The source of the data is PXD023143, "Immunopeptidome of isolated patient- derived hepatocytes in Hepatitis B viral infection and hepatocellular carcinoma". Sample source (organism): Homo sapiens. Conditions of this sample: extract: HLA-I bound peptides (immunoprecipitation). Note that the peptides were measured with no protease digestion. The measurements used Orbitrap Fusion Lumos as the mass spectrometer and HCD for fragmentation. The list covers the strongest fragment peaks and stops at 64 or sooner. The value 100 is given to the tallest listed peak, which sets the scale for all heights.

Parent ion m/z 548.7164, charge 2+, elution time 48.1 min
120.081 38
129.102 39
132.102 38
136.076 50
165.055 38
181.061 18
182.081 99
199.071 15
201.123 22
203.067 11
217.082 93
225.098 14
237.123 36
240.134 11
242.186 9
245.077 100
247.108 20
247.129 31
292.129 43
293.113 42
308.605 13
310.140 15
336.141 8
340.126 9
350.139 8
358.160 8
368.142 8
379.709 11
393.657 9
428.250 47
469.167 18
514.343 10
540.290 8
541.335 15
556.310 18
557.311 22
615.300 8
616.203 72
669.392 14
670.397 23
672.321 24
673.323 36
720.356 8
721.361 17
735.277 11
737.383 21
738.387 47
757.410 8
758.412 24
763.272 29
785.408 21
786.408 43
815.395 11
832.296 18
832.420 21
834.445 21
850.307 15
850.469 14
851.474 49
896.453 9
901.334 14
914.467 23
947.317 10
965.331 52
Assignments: {"120.081": "imm(F)", "132.102": "y1", "225.098": "b2", "247.129": "y2", "308.605": "b5^2", "340.126": "b3", "469.167": "b4", "616.203": "b5", "735.277": "a6", "763.272": "b6", "832.296": "b7-18", "850.307": "b7", "901.334": "b8-64", "947.317": "b8-18", "965.331": "b8"}
Leading candidate: SHDEM[Oxidation]FSDI (prob. 0.99)
Elemental formula: C45H65N11O19S; Share of listed intensity explained: 23%; Backbone bonds with an ion: 7 of 8; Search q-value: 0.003; Protein's organism: Homo sapiens; Neutral mass: 1095.418 Da; Order not shown by the fragments: S1-H2
Likely interfering peptide: DEIKEGIQY [z=2] - y1 182.081, b2 245.077, y2 310.140, b3 358.160, b5 615.300, b6 672.321, y6 737.383, b7 785.408, y7 850.469